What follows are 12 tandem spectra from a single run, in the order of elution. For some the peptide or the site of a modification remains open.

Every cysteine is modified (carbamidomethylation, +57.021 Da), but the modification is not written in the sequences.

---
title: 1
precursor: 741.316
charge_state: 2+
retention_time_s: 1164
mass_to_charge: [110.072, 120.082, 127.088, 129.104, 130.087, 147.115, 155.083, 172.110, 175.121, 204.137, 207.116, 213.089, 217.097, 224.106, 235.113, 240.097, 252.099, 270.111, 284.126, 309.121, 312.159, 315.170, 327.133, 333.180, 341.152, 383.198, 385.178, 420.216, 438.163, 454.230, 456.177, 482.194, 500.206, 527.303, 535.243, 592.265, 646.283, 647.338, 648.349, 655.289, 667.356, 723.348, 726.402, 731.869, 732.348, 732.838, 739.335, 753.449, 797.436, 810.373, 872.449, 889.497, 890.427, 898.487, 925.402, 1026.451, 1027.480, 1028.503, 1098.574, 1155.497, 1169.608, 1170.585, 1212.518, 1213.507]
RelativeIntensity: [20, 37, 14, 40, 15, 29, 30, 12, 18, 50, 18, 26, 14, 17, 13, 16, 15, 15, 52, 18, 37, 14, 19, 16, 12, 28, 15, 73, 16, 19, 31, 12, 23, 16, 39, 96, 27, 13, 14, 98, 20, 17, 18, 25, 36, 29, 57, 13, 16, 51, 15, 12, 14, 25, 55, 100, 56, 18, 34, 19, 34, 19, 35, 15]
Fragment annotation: 147.115 y1 +K, 204.137 y2 +G, 333.180 y3 +E, 420.216 y4 +S, 535.243 y5 +N[Deamidated], 592.265 y6 +G, 739.335 y7 +F, 810.373 y8 +A, 925.402 y9 +D, 1026.451 y10 +T, 1155.497 y11 +E, 1212.518 y12 +G, 655.289 y13 2+ +P, 270.111 b3 +DGP, 327.133 b4 +G, 456.177 b5 +E, 129.104 y1-H2O, 130.087 y1-NH3, 315.170 y3-H2O, 646.283 y13-H2O 2+, 252.099 b3-H2O, 309.121 b4-H2O, 438.163 b5-H2O, 127.088 GP-CO internal, 155.083 GP internal, 284.126 PGE internal, 341.152 GPGE internal, 385.178 PGET internal, 500.206 PGETD internal, 120.082 imm(F)
Hits:
1) DGPGETDAFGN[Deamidated]SEGK 99%
Source protein: Glutaminase kidney isoform, mitochondrial (GLS, O94925)

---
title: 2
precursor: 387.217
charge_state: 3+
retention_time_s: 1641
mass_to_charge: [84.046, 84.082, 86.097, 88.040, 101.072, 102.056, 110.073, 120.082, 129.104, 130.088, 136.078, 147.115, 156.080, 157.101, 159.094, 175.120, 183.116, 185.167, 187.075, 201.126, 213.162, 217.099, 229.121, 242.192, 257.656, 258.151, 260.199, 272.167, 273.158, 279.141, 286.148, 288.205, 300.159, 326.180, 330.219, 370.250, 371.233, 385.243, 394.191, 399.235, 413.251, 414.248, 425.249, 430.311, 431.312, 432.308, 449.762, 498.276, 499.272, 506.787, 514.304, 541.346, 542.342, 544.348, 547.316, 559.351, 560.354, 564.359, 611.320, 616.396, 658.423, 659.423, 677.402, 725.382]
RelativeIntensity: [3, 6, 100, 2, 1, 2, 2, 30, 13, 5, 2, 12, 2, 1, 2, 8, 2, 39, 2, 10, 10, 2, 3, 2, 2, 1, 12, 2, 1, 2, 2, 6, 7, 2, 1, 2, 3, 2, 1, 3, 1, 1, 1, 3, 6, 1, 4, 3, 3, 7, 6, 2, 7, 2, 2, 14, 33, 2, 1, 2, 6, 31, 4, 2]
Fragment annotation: 175.120 y1 +R, 288.205 y2 +L, 514.304 y4 +PE, 257.656 y4 2+, 449.762 y7 2+ +LRD, 506.787 y8 2+ +N, 399.235 y3-H2O, 611.320 y5-H2O, 498.276 y8-NH3 2+, 725.382 b6-H2O, 84.046 imm(E-H2O), 86.097 imm(L/I), 88.040 imm(D), 102.056 imm(E), 120.082 imm(F)
Hits:
1) FNLRDPELR 70%

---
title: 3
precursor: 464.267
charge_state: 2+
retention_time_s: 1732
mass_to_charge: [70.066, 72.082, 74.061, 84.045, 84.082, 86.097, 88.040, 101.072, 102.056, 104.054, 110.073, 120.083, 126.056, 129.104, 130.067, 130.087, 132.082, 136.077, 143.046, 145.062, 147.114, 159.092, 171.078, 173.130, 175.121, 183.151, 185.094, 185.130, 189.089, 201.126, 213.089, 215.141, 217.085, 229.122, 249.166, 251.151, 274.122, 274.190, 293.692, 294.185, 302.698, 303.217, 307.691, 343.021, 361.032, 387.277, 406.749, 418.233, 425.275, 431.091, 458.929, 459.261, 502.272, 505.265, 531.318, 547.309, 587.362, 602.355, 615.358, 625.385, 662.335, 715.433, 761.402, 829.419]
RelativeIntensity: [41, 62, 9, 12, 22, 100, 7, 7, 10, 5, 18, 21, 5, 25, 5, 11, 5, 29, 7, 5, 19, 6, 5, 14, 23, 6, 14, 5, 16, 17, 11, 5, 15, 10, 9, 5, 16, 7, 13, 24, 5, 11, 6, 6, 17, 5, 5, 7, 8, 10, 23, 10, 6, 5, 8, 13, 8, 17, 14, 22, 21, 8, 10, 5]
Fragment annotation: 147.114 y1 +K, 418.233 y4 +AAE, 531.318 y5 +L, 602.355 y6 +A, 715.433 y7 +L, 406.749 y8 2+ +P, 213.089 b2 +DP, 129.104 y1-H2O, 130.087 y1-NH3, 88.040 a1, 185.094 a2, 70.066 imm(P), 84.045 imm(E-H2O), 84.082 imm(K-NH3), 86.097 imm(L/I), 102.056 imm(E)
Hits:
1) DPLALAAEK 95%
Source protein: Mitochondrial 10-formyltetrahydrofolate dehydrogenase (ALDH1L2, Q3SY69); Specificity: one end was not made by the enzyme

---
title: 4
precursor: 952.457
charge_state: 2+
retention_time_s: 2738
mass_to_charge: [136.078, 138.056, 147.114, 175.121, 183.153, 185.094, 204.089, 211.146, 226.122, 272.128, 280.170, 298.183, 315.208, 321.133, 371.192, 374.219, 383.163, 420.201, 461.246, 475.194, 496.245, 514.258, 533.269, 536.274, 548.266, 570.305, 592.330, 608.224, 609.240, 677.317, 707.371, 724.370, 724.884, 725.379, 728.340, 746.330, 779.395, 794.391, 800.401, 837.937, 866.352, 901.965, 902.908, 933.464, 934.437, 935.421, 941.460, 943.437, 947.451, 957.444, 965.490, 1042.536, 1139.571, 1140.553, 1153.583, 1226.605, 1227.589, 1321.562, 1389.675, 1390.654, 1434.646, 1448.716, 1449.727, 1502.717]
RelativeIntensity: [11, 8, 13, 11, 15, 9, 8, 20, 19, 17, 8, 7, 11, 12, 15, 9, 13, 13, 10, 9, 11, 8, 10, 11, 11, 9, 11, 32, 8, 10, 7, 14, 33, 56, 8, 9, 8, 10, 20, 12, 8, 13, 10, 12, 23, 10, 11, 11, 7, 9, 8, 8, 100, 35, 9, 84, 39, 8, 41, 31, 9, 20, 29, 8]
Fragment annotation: 147.114 y1 +K, 947.451 y7, 1321.562 y10 +ENM, 1434.646 y11 +L, 902.908 y14 2+ +PSW, 957.444 b8, 943.437 precursor-H2O 2+, 136.078 imm(Y)
Hits:
1) VPSWLENMAYEHHYK 50%

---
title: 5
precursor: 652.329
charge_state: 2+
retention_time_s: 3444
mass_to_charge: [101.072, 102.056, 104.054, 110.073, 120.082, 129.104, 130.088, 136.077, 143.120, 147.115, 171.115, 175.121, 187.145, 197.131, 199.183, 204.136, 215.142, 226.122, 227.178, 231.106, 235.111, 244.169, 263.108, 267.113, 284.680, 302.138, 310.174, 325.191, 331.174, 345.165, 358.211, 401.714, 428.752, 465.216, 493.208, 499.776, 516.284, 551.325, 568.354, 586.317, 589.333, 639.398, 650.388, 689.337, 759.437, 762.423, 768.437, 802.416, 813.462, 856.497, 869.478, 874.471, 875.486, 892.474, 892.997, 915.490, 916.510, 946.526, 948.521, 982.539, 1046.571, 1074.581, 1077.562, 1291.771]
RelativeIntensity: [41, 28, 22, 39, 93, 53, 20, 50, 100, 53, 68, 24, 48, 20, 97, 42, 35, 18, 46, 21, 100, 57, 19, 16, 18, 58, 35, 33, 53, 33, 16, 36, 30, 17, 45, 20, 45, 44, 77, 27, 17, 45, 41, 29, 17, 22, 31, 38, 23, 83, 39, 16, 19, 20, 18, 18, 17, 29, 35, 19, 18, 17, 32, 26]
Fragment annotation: 147.115 y1 +K, 310.174 y2 +Y, 551.325 y5 +AAV, 650.388 y6 +V, 813.462 y7 +Y, 263.108 b2 +DF, 129.104 y1-H2O, 130.088 y1-NH3, 235.111 a2, 120.082 imm(F), 136.077 imm(Y)
Hits:
1) DFNNYVAAVYK 90%
Source protein: Phospholipid phosphatase 2 (PLPP2, O43688); Specificity: one end was not made by the enzyme

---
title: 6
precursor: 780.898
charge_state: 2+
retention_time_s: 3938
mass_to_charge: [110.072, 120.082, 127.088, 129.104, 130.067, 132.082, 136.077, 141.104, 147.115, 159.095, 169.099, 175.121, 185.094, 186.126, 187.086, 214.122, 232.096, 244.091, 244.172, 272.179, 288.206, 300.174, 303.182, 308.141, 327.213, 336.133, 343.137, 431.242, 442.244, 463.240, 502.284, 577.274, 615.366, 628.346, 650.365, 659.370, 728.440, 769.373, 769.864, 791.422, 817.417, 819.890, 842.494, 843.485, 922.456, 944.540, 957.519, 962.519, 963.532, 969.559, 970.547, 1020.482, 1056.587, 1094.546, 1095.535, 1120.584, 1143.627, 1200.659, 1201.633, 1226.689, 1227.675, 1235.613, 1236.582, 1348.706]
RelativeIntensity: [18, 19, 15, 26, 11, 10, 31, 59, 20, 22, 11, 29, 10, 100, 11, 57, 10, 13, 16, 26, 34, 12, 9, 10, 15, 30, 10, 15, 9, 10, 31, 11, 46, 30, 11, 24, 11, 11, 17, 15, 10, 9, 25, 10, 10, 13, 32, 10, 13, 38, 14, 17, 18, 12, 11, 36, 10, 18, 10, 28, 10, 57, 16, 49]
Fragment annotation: 147.115 y1 +K, 969.559 y8, 1056.587 y9 +S, 1143.627 y10 +S, 1200.659 y11 +G, 232.096 b3 +SGS, 129.104 y1-H2O, 159.095 imm(W)
Hits:
1) SGSEGSSPNWLQALK 90%
Source protein: 182 kDa tankyrase-1-binding protein (TNKS1BP1, Q9C0C2); Specificity: one end was not made by the enzyme

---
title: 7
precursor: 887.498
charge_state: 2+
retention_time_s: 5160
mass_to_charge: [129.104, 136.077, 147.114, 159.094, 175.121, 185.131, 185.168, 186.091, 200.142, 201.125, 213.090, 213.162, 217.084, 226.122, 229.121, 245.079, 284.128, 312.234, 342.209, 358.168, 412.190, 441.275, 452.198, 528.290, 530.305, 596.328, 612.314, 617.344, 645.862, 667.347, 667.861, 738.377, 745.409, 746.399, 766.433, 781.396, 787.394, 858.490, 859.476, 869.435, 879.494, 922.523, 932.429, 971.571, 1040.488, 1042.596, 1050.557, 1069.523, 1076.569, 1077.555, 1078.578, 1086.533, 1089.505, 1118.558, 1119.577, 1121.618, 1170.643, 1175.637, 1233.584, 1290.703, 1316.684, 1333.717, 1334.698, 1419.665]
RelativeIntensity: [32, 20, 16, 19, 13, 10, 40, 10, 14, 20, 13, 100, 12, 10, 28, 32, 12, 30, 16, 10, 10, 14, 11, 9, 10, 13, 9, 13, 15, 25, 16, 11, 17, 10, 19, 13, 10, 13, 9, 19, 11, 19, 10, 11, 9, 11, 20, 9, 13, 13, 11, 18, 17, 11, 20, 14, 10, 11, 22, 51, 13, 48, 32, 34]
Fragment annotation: 147.114 y1 +K, 596.328 y4 +MK[Carbamyl]F, 766.433 y6 +AV, 922.523 y8 +GV, 1121.618 y11 +AGA, 1333.717 y13 +PD, 667.347 y13 2+, 213.162 b2 +VL, 312.234 b3 +V, 441.275 b4 +E, 129.104 y1-H2O, 1316.684 y13-NH3, 185.168 a2, 186.091 GAG internal, 284.128 PDA internal
Hits:
1) VLVEPDAGAGVAVMK[Carbamyl]FK 85%
Source protein: Enoyl-CoA delta isomerase 1, mitochondrial (ECI1, P42126)

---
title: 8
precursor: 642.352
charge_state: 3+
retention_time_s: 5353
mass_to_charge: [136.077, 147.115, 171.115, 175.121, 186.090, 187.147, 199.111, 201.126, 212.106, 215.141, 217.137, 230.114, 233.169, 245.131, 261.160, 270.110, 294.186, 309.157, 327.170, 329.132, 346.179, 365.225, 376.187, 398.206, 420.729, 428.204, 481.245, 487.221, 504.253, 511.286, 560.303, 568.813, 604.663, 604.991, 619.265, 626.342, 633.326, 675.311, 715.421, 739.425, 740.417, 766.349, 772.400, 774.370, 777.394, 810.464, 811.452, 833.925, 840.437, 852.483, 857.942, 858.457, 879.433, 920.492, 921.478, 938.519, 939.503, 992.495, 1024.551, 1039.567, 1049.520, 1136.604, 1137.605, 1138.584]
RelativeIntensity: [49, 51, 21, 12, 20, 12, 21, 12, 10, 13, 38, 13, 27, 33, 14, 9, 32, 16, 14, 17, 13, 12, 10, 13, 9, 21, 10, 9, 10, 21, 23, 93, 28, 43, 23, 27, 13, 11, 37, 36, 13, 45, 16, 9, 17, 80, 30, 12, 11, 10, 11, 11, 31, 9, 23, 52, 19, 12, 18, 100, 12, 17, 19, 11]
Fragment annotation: 147.115 y1 +K, 715.421 y6, 852.483 y7 +H, 1024.551 y9 +AT, 857.942 y15 2+, 675.311 b6, 136.077 imm(Y)
Hits:
1) LPGDYEILATHPTWALK 55%

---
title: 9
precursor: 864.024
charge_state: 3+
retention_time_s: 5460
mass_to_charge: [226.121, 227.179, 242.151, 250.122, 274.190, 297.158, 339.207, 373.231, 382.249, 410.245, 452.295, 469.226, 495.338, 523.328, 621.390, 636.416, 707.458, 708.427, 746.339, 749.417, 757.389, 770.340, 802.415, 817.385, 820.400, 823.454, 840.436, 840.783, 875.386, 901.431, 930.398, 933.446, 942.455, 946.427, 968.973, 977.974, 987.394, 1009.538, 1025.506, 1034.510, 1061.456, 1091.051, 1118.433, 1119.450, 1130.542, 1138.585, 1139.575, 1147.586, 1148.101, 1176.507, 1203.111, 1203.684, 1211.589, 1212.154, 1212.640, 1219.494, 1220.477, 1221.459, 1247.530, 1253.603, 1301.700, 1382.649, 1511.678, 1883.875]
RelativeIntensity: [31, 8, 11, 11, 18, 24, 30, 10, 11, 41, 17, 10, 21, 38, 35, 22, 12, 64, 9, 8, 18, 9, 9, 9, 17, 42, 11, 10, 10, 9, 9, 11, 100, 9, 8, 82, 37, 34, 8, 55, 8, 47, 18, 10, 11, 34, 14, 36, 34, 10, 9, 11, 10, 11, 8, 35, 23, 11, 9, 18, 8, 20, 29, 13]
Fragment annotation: 469.226 y3 +MYR, 770.340 y5 +WD, 987.394 y7 +GC, 1118.433 y8 +M, 250.122 a2
Hits:
1) NYECANFGDQGITMGCWDMYR at M+2 60%

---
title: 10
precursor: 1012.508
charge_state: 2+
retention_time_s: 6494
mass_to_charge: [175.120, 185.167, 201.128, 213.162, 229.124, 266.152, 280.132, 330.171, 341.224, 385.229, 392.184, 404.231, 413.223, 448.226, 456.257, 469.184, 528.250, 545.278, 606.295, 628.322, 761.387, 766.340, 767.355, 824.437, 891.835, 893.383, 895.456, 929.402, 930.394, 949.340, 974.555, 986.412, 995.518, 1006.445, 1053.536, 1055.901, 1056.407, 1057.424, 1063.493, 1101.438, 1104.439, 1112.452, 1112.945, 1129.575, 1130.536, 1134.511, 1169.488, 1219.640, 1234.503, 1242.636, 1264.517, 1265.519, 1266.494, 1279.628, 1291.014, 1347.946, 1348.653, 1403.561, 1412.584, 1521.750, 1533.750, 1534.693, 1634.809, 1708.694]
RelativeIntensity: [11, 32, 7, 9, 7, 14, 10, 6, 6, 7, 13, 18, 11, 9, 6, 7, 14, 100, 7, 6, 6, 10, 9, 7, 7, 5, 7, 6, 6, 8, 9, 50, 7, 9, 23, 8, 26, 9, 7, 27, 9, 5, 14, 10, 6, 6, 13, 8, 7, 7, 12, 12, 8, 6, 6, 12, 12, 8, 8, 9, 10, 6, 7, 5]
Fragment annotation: 824.437 y8, 1129.575 y11 +SFA, 1242.636 y12 +I, 1533.750 y14 +CM, 767.355 y14 2+, 392.184 b3 +DIY
Hits:
1) DIYVCMISFAHNVAAQGK 55%

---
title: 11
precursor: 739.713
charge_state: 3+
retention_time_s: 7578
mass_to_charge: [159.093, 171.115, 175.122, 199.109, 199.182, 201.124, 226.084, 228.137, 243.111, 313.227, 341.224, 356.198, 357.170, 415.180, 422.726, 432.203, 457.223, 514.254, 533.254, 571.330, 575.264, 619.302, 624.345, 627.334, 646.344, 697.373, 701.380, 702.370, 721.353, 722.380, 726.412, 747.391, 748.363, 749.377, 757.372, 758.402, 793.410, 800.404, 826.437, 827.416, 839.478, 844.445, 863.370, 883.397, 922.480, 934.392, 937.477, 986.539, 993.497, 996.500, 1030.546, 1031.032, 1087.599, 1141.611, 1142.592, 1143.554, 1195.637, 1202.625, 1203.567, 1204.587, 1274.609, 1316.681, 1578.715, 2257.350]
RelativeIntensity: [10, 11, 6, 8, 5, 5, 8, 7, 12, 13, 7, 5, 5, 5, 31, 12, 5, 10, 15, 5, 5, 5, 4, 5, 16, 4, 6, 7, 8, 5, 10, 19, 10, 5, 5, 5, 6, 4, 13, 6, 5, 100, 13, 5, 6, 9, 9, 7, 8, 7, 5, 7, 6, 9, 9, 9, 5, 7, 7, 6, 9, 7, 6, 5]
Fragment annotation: 175.122 y1 +R, 432.203 y3 +PC, 533.254 y4 +T, 646.344 y5 +L, 747.391 y6 +T, 844.445 y7 +P, 422.726 y7 2+, 171.115 b2 +LG, 228.137 b3 +G, 341.224 b4 +I, 624.345 b6 +PW, 1203.567 b11, 1274.609 b12 +A, 415.180 y3-NH3, 826.437 y7-H2O, 827.416 y7-NH3, 313.227 a4, 199.109 PT internal, 159.093 imm(W)
Hits:
1) LGGIPWTYAEDAVPTLTPCR 99%
Source protein: Cytochrome b-c1 complex subunit 1, mitochondrial (UQCRC1, P31930); Specificity: one end was not made by the enzyme

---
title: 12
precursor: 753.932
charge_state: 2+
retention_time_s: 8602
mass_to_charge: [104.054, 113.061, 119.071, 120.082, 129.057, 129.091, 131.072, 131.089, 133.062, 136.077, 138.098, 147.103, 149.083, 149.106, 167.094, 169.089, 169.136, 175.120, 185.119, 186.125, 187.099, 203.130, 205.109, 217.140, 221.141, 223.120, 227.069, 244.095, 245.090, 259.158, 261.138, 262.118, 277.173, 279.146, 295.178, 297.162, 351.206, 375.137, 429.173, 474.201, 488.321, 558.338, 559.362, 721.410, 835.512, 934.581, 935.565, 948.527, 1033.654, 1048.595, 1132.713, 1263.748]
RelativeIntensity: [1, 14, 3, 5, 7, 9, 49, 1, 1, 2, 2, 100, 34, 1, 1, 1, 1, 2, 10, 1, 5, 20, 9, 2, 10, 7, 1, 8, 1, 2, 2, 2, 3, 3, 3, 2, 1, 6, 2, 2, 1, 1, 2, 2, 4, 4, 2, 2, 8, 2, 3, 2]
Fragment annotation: 175.120 y1 +R, 488.321 y4 +SLI, 559.362 y5 +A, 835.512 y7 +YL, 934.581 y8 +V, 1033.654 y9 +V, 1132.713 y10 +V, 1263.748 y11 +M, 244.095 b2 +DQ, 375.137 b3 +M, 474.201 b4 +V, 558.338 y10-NH3 2+, 227.069 b2-NH3, 104.054 imm(M), 136.077 imm(Y)
Hits:
1) DQMVVVYLASLIR 90%
Source protein: 26S proteasome non-ATPase regulatory subunit 7 (PSMD7, P51665); Specificity: one end was not made by the enzyme

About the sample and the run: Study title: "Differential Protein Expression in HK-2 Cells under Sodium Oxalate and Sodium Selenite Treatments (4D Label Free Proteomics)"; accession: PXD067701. The biological material was derived from Homo sapiens. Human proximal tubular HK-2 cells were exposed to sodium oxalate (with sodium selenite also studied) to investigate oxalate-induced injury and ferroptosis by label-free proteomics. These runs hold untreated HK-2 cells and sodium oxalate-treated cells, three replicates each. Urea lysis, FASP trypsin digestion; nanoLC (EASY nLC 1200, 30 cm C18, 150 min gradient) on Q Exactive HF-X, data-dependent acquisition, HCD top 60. Experimental condition: strain: HK-2; material: cells. Digestion protease: trypsin. Note that fragmentation was by HCD.